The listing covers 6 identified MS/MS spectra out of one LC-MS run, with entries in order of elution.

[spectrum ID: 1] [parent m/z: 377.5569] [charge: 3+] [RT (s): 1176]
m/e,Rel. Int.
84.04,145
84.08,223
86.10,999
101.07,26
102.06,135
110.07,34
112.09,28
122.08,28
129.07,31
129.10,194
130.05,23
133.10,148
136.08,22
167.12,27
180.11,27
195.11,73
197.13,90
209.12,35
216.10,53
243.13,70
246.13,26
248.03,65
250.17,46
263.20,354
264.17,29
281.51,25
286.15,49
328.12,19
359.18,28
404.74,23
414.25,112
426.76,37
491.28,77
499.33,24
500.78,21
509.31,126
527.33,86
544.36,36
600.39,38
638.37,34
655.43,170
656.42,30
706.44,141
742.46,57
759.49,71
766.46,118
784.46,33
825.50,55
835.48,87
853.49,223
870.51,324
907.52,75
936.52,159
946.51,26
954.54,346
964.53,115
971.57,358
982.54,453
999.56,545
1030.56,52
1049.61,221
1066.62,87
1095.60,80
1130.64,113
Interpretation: REKLKSQEI
Conf.: very high
Other contenders: none found
Mods: none
Formula: C48H87N15O16
Calculated mass: 1129.6455 Da
Mass error: +3.0 ppm
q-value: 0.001
Observed mass: 1129.649 Da
Peaks accounted for:
imm(K-NH3)	84.08
imm(L/I)	86.10
imm(Q)	101.07
imm(E)	102.06
imm(R-NH3)	112.09
internal SQ	216.10
y2-H2O	243.13
b4²⁺	264.17
b2	286.15
b3	414.25
b7-H2O²⁺	426.76
b8-H2O²⁺	491.28
a4	499.33
b4	527.33
b5	655.43
b6	742.46
b7-NH3	853.49
b7	870.51
a8	971.57
b8-NH3	982.54
b8	999.56

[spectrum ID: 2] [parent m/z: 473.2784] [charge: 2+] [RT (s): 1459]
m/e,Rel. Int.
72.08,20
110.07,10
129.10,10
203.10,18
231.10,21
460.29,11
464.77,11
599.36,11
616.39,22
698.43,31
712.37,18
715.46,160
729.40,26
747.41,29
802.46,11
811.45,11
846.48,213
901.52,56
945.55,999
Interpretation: TEVRSRVV
Conf.: very high
Other contenders: none found
Mods: none
Formula: C39H72N14O13
Calculated mass: 944.5403 Da
Mass error: +2.0 ppm
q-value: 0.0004
Observed mass: 944.542 Da
Peaks accounted for:
imm(V)	72.08
a2	203.10
b2	231.10
y4	460.29
precursor-NH3²⁺	464.77
y5-NH3	599.36
y5	616.39
y6-NH3	698.43
b6-NH3	712.37
y6	715.46
b6	729.40
b7-NH3	811.45
precursor	945.55

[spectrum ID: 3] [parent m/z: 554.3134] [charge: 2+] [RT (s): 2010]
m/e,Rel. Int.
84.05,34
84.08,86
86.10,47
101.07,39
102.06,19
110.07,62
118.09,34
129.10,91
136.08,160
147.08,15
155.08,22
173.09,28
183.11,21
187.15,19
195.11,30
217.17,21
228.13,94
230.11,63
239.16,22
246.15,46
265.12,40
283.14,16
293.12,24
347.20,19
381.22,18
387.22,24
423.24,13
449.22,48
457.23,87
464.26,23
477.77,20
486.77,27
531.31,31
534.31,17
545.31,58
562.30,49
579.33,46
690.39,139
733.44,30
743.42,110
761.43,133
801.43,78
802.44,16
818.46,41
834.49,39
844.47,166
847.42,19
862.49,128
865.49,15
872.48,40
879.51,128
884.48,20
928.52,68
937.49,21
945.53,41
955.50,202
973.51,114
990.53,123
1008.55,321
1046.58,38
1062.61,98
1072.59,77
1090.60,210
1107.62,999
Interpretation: YERLKATQV
Conf.: very high
Other contenders: none found
Mods: none
Formula: C49H82N14O15
Calculated mass: 1106.6084 Da
Mass error: +3.5 ppm
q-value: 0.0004
Observed mass: 1106.612 Da
Peaks accounted for:
imm(E-H2O)	84.05
imm(K-NH3)	84.08
imm(L/I)	86.10
imm(Q)	101.07
imm(E)	102.06
y1	118.09
imm(Y)	136.08
y2-H2O	228.13
y2	246.15
a2	265.12
b2	293.12
y3	347.20
b6²⁺	381.22
b3	449.22
y8-NH3²⁺	464.26
b8-H2O²⁺	486.77
a4	534.31
precursor-H2O²⁺	545.31
b4	562.30
b5	690.39
a6	733.44
b6-H2O	743.42
b6	761.43
b7-H2O	844.47
b7	862.49
b8-NH3	973.51
b8	990.53
precursor	1107.62

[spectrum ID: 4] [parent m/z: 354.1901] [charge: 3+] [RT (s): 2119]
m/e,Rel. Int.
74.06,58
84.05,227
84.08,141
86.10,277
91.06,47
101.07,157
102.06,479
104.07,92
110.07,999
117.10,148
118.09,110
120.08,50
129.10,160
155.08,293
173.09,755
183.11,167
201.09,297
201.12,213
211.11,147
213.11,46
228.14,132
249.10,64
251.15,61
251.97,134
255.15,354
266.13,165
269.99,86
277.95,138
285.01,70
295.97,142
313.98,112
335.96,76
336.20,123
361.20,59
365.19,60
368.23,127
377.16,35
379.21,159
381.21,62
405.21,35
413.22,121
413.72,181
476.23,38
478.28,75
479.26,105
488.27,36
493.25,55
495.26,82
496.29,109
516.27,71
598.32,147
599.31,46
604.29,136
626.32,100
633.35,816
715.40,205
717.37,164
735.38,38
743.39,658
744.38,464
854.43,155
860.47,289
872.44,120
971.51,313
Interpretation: AEVQHQLHV
Conf.: very high
Other contenders: none found
Mods: none
Formula: C46H73N15O14
Calculated mass: 1059.5461 Da
Mass error: +2.2 ppm
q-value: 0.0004
Observed mass: 1059.548 Da
Peaks accounted for:
imm(E-H2O)	84.05
imm(L/I)	86.10
imm(Q)	101.07
imm(E)	102.06
imm(H)	110.07
y1	118.09
a2	173.09
b2	201.09
internal VQ	228.14
internal LH	251.15
y2	255.15
internal QH	266.13
internal VQH	365.19
y3	368.23
internal HQL	379.21
y6²⁺	381.21
y4-H2O	478.28
y4-NH3	479.26
internal VQHQ	493.25
y8²⁺	495.26
y4	496.29
internal HQLH	516.27
y5	633.35
y6-NH3	744.38
y7	860.47
y8-H2O	971.51

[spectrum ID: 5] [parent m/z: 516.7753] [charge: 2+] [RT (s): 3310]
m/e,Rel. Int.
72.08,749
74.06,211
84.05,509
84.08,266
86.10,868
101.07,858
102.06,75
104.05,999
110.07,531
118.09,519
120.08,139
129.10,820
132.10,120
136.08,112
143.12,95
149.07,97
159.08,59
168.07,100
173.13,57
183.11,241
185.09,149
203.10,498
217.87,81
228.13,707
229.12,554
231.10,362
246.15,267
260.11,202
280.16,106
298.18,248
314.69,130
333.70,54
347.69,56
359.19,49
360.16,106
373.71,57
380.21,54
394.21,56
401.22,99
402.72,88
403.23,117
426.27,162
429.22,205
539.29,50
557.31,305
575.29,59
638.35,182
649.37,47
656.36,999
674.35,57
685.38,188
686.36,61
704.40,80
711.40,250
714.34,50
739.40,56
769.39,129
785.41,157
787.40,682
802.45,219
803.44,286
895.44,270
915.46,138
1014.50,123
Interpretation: TEKPSLMQV
Conf.: very high
Other contenders: none found
Mods: none
Formula: C44H77N11O15S
Calculated mass: 1031.5321 Da
Mass error: +3.8 ppm
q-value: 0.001
Observed mass: 1031.536 Da
Peaks accounted for:
imm(V)	72.08
a1	74.06
imm(E-H2O)	84.05
imm(K-NH3)	84.08
imm(L/I)	86.10
imm(Q)	101.07
imm(E)	102.06
imm(M)	104.05
y1	118.09
internal PS	185.09
a2	203.10
y2-H2O	228.13
y2-NH3	229.12
b2	231.10
y2	246.15
internal MQ	260.11
internal PSL-H2O	280.16
internal PSL	298.18
b3	359.19
y3-NH3	360.16
b7²⁺	394.21
internal KPSL	426.27
internal PSLM	429.22
b6-H2O	638.35
b6	656.36
b7-H2O	769.39
b7	787.40
y7	802.45
b8	915.46

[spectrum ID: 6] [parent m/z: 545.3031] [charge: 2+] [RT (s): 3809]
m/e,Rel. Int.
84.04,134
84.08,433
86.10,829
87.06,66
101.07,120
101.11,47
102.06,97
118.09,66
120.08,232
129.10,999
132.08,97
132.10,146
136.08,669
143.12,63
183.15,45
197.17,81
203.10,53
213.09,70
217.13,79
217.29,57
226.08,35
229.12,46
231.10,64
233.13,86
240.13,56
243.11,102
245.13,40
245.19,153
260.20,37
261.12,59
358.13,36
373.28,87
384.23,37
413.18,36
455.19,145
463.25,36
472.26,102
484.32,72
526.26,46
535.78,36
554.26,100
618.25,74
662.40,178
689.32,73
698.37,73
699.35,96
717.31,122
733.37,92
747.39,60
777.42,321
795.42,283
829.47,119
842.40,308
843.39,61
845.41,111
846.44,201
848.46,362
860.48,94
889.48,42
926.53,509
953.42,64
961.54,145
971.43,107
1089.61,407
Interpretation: YPDNQVKLL
Conf.: very high
Other contenders: none found
Mods: none
Formula: C50H80N12O15
Calculated mass: 1088.5866 Da
Mass error: +4.6 ppm
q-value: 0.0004
Observed mass: 1088.592 Da
Peaks accounted for:
imm(Q-NH3)	84.04
imm(K-NH3)	84.08
imm(L/I)	86.10
imm(N)	87.06
imm(Q)	101.07
imm(K)	101.11
y1	132.10
imm(Y)	136.08
a2	233.13
b2-H2O	243.11
y2	245.19
b2	261.12
b3-H2O	358.13
y3	373.28
internal PDNQ	455.19
internal PDNQV	554.26
b5	618.25
a6	689.32
b6	717.31
y7	829.47
b7	845.41
y8	926.53

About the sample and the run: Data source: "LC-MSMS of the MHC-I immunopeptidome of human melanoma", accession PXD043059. Species sampled: Homo sapiens. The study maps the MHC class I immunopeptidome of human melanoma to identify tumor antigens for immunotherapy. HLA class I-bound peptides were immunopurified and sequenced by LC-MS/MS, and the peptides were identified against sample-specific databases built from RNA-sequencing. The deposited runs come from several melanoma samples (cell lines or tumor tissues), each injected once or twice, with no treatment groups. Sample conditions: extract: MHC class I immunoprecipitated peptides. Data were acquired on peptides that had not been treated with a protease. MS instrument: orbitrap.